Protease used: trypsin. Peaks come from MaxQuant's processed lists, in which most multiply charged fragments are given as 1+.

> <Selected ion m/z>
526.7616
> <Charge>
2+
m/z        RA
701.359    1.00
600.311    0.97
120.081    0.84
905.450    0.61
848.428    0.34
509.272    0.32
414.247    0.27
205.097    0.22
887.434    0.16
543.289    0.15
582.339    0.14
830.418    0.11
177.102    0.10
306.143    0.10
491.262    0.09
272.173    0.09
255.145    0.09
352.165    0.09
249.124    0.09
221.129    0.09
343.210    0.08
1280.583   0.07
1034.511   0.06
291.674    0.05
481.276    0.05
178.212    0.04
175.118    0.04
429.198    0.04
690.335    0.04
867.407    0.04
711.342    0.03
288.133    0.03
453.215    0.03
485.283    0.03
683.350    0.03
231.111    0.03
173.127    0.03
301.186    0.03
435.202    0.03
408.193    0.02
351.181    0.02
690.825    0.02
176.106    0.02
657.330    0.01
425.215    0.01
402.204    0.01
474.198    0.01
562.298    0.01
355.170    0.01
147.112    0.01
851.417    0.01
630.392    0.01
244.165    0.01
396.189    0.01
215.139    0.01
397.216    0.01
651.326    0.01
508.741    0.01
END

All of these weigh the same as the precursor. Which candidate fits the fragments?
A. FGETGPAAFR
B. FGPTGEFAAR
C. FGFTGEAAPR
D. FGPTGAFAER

C

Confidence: confident, 99%
Interpreted peaks:
175.118: y1
272.173: y2
343.210: y3
414.247: y4
543.289: y5
600.311: y6
701.359: y7
351.181: y7^2+
848.428: y8
905.450: y9
205.097: b2
352.165: b3
453.215: b4
255.145: y2-NH3
397.216: y4-NH3
683.350: y7-H2O
830.418: y8-H2O
887.434: y9-H2O
435.202: b4-H2O
177.102: a2
221.129: FT-CO internal
231.111: FT-H2O internal
249.124: FT internal
288.133: GFT-H2O internal
306.143: GFT internal
120.081: Imm-F